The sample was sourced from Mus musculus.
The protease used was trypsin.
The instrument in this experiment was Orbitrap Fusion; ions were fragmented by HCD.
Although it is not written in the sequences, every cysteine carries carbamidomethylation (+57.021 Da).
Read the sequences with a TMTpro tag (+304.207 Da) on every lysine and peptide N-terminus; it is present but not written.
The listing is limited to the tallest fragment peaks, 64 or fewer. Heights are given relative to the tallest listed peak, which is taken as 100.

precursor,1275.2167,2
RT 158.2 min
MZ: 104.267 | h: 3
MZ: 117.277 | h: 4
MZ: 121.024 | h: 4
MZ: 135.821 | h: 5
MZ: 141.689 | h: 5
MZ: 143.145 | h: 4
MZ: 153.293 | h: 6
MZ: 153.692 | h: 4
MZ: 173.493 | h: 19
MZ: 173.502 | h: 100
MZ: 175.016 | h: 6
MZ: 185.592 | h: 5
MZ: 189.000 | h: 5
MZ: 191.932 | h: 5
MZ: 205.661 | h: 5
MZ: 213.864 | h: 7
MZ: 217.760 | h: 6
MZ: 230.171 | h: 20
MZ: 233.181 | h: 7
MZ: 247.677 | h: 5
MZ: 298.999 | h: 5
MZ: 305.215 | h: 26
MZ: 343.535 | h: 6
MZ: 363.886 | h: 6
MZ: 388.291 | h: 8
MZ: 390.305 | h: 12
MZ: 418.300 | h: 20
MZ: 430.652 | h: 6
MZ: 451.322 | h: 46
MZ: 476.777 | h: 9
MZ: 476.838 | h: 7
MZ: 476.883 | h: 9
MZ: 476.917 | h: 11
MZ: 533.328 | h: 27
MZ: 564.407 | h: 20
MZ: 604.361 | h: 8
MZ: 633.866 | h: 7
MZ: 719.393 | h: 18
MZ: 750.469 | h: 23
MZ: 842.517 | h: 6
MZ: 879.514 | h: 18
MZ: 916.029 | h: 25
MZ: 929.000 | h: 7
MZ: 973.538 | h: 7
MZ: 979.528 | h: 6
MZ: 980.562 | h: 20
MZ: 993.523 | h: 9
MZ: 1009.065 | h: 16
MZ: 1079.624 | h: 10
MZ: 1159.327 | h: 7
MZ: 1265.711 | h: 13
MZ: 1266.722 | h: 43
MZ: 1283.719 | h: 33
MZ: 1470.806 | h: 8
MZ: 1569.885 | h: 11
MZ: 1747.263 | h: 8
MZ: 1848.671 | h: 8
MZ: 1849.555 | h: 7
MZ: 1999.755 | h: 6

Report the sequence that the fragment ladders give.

The precursor at m/z 1275.2167 with charge 2+ has a neutral mass of 2548.419 Da.

With water plus a proton (19.018) as the starting point, the y ladder from the C-terminus reads:
y1 451.322: +432.304 = K(+304.21)
y2 564.407: +113.085 = L/I
y? 750.469: +186.062 = tentatively W, or A + D, or E + G, order unknown
y? 879.514: +129.045 = E
y? 980.562: +101.048 = T
y? 1079.624: +99.062 = V
y? 1283.719: +204.095 = tentatively F + G, order unknown
How far from the last y ion to MH+? 1265.71 = residues not identified by this step

b series read N-terminus first; origin at a proton (1.007):
b1 418.300: +417.293 = L/I with the terminal +304.21
b2 533.328: +115.028 = D
b3 604.361: +71.033 = A
b4 719.393: +115.032 = D
b6 1266.722: +547.329 = tentatively D + K(+304.21), order unknown
b8 1470.806: +204.084 = tentatively F + G, order unknown
b9 1569.885: +99.079 = V

What the steps support is LDAD(547.329 Da)(204.084 Da)VTE(186.062 Da)LK; they leave the rest open. I and L are not distinguished.

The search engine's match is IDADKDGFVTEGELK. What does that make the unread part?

The gap of 547.329 is K(+304.21)D, calculated 547.329.
The gap of 204.084 is GF, calculated 204.090.
The gap of 186.062 is GE, calculated 186.064.
Peptide mass: 2548.421 Da (calculated).

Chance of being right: 0.99
Fragment assignments:
ion	m/z
intact tag	305.22
a1	390.31
b1	418.30
y1	451.32
b2	533.33
y2	564.41
b3	604.36
b4	719.39
y4	750.47
y5	879.51
y11++	916.03
b12++	929.00
y12++	973.54
y6	980.56
b13++	993.52
y13++	1009.07
y7	1079.62
y9-H2O	1265.71
b6	1266.72
y9	1283.72
b8	1470.81
b9	1569.89